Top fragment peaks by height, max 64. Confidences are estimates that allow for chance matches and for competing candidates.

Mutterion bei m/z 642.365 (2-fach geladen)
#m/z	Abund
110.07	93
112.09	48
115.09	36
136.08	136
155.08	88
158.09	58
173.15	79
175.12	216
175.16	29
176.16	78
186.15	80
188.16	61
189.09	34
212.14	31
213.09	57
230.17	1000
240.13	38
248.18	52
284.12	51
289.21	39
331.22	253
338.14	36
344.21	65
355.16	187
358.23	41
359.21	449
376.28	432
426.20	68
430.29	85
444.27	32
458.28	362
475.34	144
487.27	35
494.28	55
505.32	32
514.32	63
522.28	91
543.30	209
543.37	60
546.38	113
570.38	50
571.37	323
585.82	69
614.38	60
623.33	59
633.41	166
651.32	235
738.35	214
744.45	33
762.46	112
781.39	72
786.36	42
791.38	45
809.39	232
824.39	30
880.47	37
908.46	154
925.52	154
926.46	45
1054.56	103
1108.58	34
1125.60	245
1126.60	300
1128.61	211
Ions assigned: 376.28 is y1; 475.34 is y2; 546.38 is y3; 633.41 is y4; 762.46 is y5; 925.52 is y6; 359.21 is b1; 522.28 is b2; 651.32 is b3; 738.35 is b4; 809.39 is b5; 908.46 is b6; 744.45 is y5-18; 791.38 is b5-18; 331.22 is a1; 494.28 is a2; 623.33 is a3; 781.39 is a5; 880.47 is a6; 136.08 is imm Y; 230.17 is intact tag
Interpretation: (tmt)-EYESAVK(tmt)
Est. probability: 99%
Molecular formula: C52[13C]8H96N10[15N]2O18; Calculated monoisotopic mass: 1282.7175 Da; Intensity explained: 51%; Backbone bonds with an ion: 6 of 6; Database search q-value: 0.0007; Protein: 26S proteasome regulatory subunit RPN2 (RPN2, P32565); Residues: 74-80; Species: Saccharomyces cerevisiae; Termini: one end was not made by the enzyme; Order taken from the database: none

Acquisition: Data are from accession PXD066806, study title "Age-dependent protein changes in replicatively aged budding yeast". Sample species: Saccharomyces cerevisiae. The sample: strain: BY4743 (diploid); material: isolated nuclei. Cleaved with trypsin. What were the spectra measured on? Q Exactive.